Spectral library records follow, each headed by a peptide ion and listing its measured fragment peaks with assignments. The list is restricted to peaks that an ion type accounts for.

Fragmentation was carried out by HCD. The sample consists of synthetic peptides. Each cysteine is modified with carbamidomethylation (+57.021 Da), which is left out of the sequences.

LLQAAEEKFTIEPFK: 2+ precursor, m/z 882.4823
391.2341(100) = y3,
769.3984(69) = y13^2,
1373.7327(36) = b12,
760.8878(35) = y13-NH3^2,
873.9778(32) = precursor-NH3^2,
355.2335(29) = b3,
1338.6958(27) = y11,
520.2773(26) = y4,
1409.7281(25) = y12,
825.9399(23) = y14^2,
1267.6584(23) = y10,
873.4810(21) = precursor-H2O^2,
1138.6144(20) = y9,
199.1805(18) = a2,
760.3950(17) = y13-H2O^2,
1009.5723(17) = y8,
426.2718(16) = b4,
705.3693(14) = y12^2,
734.4087(14) = y6,
755.3943(13) = b7,
227.1753(12) = b2,
626.3521(12) = b6,
147.1131(11) = y1,
497.3096(11) = b5,
1244.6876(9) = b11,
1030.5549(9) = b9,
502.2702(8) = y4-H2O,
101.0710(8) = immonium Q,
633.3646(7) = y5,
1537.7908(7) = y13,
1226.6744(7) = b11-H2O,
129.1023(7) = y1-H2O,
1131.5996(7) = b10,
245.1289(6) = int PF,
384.2234(6) = int LQAA,
669.8540(6) = y11^2
Confidence in the match: very strong

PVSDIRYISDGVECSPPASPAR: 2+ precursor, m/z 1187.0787
987.9877(100) = y18^2,
1227.5746(70) = y12,
1146.5773(48) = b10,
695.3879(24) = y7,
1178.0765(18) = precursor-H2O^2,
1429.6370(16) = y14,
399.1863(15) = b4,
678.3577(14) = y7-NH3,
175.1184(14) = y1,
1705.7756(13) = y16,
326.1823(12) = y3-NH3,
353.1814(12) = int SPPA,
942.4534(11) = y9,
169.1332(10) = a2,
343.2090(8) = y3,
1071.4955(8) = y10,
668.3705(7) = b6,
1542.6989(7) = y15,
782.4080(7) = y8,
197.1270(6) = b2,
978.9778(6) = y18-H2O^2,
284.1596(6) = b3,
1678.7715(6) = b15,
651.3410(5) = b6-NH3,
1128.5535(5) = b10-H2O
Confidence in the match: very strong

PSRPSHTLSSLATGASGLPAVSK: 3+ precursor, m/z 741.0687
617.8299(100) = b12^2,
987.5487(84) = y11,
573.3069(82) = b11-H2O^2,
886.4993(82) = y10,
501.3038(73) = y5,
516.7634(64) = b10-H2O^2,
582.3119(60) = b11^2,
732.3802(53) = b15^2,
758.4427(51) = y8,
1058.5774(50) = y12,
668.3537(42) = b13^2,
525.7704(42) = b10^2,
735.0706(39) = precursor-H2O^3,
775.9000(36) = b16^2,
671.4077(32) = y7,
860.9498(32) = b18^2,
829.4731(29) = y9,
382.1977(26) = b7^2,
659.3479(24) = b13-H2O^2,
482.2553(24) = b9^2,
696.8682(21) = b14^2,
473.2502(21) = b9-H2O^2,
687.8603(21) = b14-H2O^2,
234.1445(20) = y2,
438.7384(17) = b8^2,
608.8272(16) = b12-H2O^2,
766.8920(15) = b16-H2O^2,
804.4095(15) = b17^2,
1234.6482(14) = b12
Confidence in the match: very strong

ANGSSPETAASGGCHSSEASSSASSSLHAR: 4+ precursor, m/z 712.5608
757.3912(100) = y7,
811.0204(68) = y25^3,
1016.9443(60) = y21^2,
670.3608(52) = y6,
1052.4563(46) = y22^2,
1102.9907(45) = y23^2,
186.0874(45) = b2,
981.4239(44) = y20^2,
227.1023(40) = int PE,
828.4314(39) = y8,
1089.5266(33) = y11,
915.4590(33) = y9,
937.9115(30) = y19^2,
583.3320(29) = y5,
1167.5076(27) = y24^2,
1002.4952(26) = y10,
199.1078(25) = int PE-CO,
169.0607(25) = b2-NH3,
383.2136(23) = y3,
243.1084(23) = b3,
735.6608(21) = y23^3,
175.1182(18) = y1,
501.7547(18) = y10^2,
312.1288(17) = b4-H2O,
110.0712(17) = immonium H,
1093.9653(16) = y23-H2O^2,
328.1510(16) = int PET,
185.0922(15) = int SP
Confidence in the match: very strong